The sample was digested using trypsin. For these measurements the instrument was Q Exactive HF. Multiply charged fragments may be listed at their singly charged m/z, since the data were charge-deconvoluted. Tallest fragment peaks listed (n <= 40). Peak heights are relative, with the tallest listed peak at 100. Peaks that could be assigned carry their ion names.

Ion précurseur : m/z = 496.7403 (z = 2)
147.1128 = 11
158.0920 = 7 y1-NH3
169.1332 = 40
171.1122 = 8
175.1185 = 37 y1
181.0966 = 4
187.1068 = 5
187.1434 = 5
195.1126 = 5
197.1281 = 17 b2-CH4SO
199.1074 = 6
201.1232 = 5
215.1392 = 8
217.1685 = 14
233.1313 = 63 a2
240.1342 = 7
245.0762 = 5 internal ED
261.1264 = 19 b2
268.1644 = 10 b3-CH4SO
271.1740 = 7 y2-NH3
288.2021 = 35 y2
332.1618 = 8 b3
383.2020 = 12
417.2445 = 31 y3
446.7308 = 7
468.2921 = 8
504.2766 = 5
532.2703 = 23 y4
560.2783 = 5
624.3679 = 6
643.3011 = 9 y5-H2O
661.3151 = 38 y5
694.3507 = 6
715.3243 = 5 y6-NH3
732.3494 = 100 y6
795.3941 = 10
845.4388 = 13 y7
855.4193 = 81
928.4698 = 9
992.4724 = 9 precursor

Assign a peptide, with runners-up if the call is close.
M[+15.9949]LAEDELR, probability 99%

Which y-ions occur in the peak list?
y1, y2, y3, y4, y5, y6 and y7.

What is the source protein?
ADP-ribosylation factor 1 (ARF1, P84077), residues 110 to 117; the same sequence is also encoded elsewhere (other genes: 1).

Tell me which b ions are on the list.
b2 and b3.